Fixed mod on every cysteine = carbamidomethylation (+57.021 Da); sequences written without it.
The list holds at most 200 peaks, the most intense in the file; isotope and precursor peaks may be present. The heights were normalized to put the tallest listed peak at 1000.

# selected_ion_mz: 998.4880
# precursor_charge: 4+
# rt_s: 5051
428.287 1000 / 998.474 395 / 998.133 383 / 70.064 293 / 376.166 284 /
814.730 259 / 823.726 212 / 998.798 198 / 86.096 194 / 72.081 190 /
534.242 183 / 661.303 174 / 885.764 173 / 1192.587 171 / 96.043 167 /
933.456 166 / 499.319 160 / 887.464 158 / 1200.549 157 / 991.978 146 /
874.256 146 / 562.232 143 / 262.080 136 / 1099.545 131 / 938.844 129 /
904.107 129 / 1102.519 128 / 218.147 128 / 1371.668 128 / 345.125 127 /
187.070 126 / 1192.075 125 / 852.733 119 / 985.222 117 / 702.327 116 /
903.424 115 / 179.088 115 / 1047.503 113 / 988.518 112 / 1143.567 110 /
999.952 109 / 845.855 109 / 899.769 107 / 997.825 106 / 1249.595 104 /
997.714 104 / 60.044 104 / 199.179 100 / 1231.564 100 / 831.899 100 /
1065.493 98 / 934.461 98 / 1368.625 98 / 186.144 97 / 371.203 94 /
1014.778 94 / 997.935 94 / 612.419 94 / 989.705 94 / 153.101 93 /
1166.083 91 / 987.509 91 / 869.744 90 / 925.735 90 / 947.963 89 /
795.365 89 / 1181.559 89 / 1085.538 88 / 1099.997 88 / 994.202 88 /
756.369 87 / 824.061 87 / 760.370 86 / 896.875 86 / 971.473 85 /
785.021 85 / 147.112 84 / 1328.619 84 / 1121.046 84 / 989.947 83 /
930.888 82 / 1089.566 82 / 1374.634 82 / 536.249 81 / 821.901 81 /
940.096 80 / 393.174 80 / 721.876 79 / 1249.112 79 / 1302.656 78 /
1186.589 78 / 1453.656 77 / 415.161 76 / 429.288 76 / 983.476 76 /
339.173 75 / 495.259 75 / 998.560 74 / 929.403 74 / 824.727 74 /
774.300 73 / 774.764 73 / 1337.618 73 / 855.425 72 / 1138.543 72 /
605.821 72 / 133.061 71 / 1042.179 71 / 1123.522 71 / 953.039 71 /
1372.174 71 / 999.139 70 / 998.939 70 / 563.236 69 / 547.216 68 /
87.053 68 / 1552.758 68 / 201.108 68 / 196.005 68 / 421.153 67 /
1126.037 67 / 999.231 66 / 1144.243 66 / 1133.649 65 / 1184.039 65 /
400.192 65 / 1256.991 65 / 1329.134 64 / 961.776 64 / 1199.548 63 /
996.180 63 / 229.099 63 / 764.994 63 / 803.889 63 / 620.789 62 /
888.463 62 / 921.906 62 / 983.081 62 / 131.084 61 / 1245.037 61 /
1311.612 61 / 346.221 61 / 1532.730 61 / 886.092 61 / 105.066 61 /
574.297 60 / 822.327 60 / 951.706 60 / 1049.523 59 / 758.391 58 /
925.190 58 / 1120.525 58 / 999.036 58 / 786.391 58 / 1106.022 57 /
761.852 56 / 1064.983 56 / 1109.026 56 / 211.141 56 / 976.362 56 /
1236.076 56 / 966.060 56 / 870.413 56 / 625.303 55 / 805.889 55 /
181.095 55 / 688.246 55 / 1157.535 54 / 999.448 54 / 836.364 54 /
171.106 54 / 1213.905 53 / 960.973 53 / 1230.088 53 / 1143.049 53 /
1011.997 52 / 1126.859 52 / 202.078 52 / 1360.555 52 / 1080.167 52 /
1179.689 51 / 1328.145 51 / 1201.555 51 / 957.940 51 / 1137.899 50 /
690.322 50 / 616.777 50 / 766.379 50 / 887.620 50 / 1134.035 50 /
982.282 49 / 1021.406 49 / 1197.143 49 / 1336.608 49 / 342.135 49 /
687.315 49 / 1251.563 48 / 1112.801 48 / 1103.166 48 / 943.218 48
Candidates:
* DAPMFVVGVNEHEYKPELDIVSNASCTTN[Deamidated]CLAPLAK (high)
Elemental formula: C173H272N44O58S3
Calculated monoisotopic mass: 3989.8849 Da
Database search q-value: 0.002
Protein match: Glyceraldehyde-3-phosphate dehydrogenase (L484_006727, W9RTC6)
Residues: 132-167
Measured neutral mass: 3989.923 Da
Matched peaks:
428.287  y4
998.474  p^4
70.064  immonium P
376.166  int PMF
86.096  immonium L/I
72.081  immonium V
534.242  a5
661.303  b6
885.764  b24^3
499.319  y5
887.464  y8
562.232  b5
218.147  y2
1371.668  b25^2
187.070  b2
1192.075  b21^2
988.518  y9
1249.595  y11
60.044  immonium S
1231.564  y11-H2O
612.419  y6
994.202  p-NH3^4
760.370  b7
971.473  y9-NH3
147.112  y1
1089.566  y10
415.161  b4
429.288  y4 isotope
1337.618  y12 isotope
1372.174  b25^2 isotope
563.236  b5 isotope
888.463  y8 isotope
886.092  b24^3 isotope
625.303  y11^2
1328.145  b24^2
616.777  y11-NH3^2
1134.035  b20-NH3^2
1336.608  y12

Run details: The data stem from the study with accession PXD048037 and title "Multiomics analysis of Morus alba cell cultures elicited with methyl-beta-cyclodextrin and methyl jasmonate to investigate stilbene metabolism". The sample analysed here came from Morus alba. The sample: material: suspension culture cells; extract: total protein, phenol extraction, tryptic digest; time: 48 h. The protease used was trypsin. Note that the data were acquired on 6550 iFunnel Q-TOF LC/MS with CID fragmentation.